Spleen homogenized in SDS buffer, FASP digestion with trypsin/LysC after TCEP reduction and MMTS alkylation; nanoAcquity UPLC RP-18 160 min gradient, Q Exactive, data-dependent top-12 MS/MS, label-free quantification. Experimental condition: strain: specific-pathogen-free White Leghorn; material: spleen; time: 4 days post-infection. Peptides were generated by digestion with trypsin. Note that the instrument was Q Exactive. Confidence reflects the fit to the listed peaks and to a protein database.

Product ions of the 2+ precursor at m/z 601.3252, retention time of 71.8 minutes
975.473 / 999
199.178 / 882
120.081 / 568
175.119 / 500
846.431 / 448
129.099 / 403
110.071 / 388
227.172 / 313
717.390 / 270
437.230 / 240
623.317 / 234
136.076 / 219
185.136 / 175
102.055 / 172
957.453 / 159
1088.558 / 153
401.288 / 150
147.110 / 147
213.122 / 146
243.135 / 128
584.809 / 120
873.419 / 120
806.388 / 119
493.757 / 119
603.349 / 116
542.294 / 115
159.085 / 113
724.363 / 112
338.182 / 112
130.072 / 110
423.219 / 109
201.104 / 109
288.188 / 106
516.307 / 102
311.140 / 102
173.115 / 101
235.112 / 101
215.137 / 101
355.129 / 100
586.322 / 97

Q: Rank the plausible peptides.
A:
1. LLEENSDLIR, almost certain, 99%

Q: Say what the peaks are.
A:
102.06 → immonium E
175.12 → y_1
199.18 → a_2
227.17 → b_2
243.14 → int(LE)
401.29 → y_3
586.32 → y_5-NH3
603.35 → y_5
717.39 → y_6
846.43 → y_7
975.47 → y_8
1088.56 → y_9

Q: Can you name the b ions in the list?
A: b2.

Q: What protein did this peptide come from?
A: Elongation factor-like GTPase 1 (EFL1, F1NZK8), residues 768 to 777 (other genes whose proteins hold it: 1).